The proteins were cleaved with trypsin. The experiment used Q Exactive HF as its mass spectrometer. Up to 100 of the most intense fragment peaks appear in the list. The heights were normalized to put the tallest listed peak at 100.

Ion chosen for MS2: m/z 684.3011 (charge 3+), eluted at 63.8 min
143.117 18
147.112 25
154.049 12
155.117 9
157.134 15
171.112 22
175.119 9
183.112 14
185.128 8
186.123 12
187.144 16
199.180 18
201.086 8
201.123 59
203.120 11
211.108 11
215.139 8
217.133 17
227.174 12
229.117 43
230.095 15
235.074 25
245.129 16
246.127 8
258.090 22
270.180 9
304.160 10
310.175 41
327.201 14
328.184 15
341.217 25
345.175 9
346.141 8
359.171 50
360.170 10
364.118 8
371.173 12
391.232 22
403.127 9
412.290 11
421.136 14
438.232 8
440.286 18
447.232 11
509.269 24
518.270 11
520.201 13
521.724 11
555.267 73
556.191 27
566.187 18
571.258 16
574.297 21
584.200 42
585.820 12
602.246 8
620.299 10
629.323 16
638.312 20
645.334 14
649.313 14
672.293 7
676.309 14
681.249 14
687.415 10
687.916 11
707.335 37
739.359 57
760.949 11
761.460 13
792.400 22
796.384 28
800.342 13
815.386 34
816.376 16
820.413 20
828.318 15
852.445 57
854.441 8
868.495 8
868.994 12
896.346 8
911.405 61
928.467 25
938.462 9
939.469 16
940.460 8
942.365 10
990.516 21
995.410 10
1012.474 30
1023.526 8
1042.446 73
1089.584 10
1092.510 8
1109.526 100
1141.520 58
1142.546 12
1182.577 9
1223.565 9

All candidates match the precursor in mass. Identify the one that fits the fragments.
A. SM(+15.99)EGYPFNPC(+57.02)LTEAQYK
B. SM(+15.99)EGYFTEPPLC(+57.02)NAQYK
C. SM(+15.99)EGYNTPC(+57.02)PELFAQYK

The answer is A. b and y ions matched: 18 for A, 8 for B and 9 for C.

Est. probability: 99%
Peak assignments:
mz,ion
147.112,y1+
310.175,y2+
438.232,y3+
509.269,y4+
638.312,y5+
739.359,y6+
852.445,y7+
1012.474,y8+
1109.526,y9+
555.267,y9++
1223.565,y10+
235.074,b2+
364.118,b3+
421.136,b4+
584.200,b5+
681.249,b6+
828.318,b7+
942.365,b8+
211.108,y3-NH3++
620.299,y5-H2O+
403.127,b4-H2O+
520.201,b5-CH4SO+
566.187,b5-H2O+
359.171,int PFN
371.173,int PC(+57.02)L